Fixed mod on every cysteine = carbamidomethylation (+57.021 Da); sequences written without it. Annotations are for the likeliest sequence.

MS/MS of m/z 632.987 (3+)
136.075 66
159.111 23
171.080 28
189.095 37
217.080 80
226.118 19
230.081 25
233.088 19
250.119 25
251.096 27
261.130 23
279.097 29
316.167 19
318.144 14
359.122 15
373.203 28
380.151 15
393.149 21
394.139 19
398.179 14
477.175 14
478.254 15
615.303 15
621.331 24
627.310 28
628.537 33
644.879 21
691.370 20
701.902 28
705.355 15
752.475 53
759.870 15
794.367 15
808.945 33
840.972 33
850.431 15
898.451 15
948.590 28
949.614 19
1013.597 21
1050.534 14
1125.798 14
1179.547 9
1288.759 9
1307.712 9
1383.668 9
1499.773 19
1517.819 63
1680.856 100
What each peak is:
  752.48 y6+
  1288.76 y10+
  644.88 y10++
  701.90 y11++
  1517.82 y12+
  1680.86 y13+
  898.45 y14++
  217.08 b2+
  380.15 b3+
  627.31 precursor-NH3+++
  136.08 imm. Y
Possible identities:
1) TDYDNYIM[+15.9949]IHLINKK (probable)
PTMs: oxidation on M8
Share of listed intensity explained: 38%

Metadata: In terms of species, the sample is from Mus musculus. The digest was prepared with trypsin. Note that the instrument was TripleTOF 5600.